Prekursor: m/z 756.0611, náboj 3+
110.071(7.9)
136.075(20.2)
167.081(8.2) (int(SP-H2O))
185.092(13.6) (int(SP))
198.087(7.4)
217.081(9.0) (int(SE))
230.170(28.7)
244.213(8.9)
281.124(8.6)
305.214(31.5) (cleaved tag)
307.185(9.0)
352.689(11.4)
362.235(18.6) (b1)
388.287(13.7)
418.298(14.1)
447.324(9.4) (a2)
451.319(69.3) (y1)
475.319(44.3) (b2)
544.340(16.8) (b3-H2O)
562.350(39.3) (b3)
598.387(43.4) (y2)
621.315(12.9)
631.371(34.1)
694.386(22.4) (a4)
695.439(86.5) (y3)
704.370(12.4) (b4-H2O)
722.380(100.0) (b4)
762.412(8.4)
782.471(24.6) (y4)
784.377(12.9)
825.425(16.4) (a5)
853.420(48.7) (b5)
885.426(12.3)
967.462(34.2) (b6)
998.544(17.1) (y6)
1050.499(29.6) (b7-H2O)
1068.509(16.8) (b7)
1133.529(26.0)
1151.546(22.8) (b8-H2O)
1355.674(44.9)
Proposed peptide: (tmtpro)-GISC(cam)MNTTVSESPFK(tmtpro) - 99%
Bonds covered: 12 of 14; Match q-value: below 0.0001; Protein match: Inorganic pyrophosphatase (Ppa1, Q9D819); Protein positions: 239-253; Observed mass: 2265.161 Da

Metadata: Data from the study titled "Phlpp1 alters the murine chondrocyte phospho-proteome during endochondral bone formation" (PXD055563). Organism(s): Mus musculus. Proteins were subjected to digestion with trypsin. Instrument = Orbitrap Fusion Lumos.